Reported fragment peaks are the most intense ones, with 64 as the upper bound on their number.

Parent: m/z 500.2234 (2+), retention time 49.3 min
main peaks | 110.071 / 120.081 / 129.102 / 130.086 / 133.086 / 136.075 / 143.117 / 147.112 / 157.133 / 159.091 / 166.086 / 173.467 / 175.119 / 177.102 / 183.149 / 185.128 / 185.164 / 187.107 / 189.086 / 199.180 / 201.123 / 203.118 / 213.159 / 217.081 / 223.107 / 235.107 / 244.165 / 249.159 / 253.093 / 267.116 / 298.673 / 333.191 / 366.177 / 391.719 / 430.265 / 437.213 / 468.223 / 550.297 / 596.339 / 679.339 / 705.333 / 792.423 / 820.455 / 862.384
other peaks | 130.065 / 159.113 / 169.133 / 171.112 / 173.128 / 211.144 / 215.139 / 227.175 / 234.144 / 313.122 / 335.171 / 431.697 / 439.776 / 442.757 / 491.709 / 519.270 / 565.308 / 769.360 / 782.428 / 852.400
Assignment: M(+15.99)FGEWWK
Estimated confidence: 0.99
Chemical formula: C49H62N10O11S
Monoisotopic mass: 998.4320 Da
Mass error: +0.2 ppm
Explained intensity: 27%
Cleavages seen: 5 of 6
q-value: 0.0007
Order taken from the database: G3-E4
Explained peaks:
| m/z | ion |
|---|---|
| 120.081 | immonium F |
| 129.102 | y1-H2O+ |
| 130.086 | y1-NH3+ |
| 147.112 | y1+ |
| 159.091 | immonium W |
| 267.116 | a2+ |
| 333.191 | y2+ |
| 468.223 | precursor-CH4SO++ |
| 491.709 | precursor-NH3++ |
| 519.270 | y3+ |
| 705.333 | y5+ |
| 852.400 | y6+ |

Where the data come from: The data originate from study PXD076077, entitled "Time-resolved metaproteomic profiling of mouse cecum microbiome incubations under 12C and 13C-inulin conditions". enzyme=trypsin. Instrument: Orbitrap Fusion; fragmentation: HCD.